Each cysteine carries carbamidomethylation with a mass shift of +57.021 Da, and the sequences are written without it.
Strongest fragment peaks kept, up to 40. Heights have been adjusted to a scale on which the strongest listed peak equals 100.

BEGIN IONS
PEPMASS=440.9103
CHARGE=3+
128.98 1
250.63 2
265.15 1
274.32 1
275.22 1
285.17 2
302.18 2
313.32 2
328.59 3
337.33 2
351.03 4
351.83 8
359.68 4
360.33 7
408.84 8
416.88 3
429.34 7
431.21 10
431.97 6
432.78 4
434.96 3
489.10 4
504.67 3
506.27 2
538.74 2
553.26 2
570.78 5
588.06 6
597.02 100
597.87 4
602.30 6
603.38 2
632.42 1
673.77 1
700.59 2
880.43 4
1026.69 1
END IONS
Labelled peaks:
m/z 489.10: y4
m/z 602.30: y5 +L
m/z 880.43: y7 +YD
m/z 504.67: y8 2+ +K
m/z 597.02: y10 2+ +PS
m/z 416.88: b7 2+
m/z 285.17: a3
m/z 434.96: p-H2O 3+
m/z 603.38: y5 isotope
Likeliest peptide: KPSKYDLENVK (confidence 0.99)
Theoretical neutral mass: 1319.7085 Da
Error: +0.4 ppm
Matched intensity: 56%
Bonds covered: 5 of 10
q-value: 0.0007
Organism: Homo sapiens
Residues the ladder does not order: P2-S3, Y5-D6, E8-K11

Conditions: Taxonomy: Homo sapiens. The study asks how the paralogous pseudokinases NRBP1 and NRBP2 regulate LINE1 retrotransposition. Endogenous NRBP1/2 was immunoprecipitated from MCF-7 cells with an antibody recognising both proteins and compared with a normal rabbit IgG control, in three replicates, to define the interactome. Recorded for this sample: strain: MCF-7; material: cells; extract: immunoprecipitate, in-gel trypsin digest. The protease here was trypsin. The fragment scans are low resolution (about ±0.5 m/z).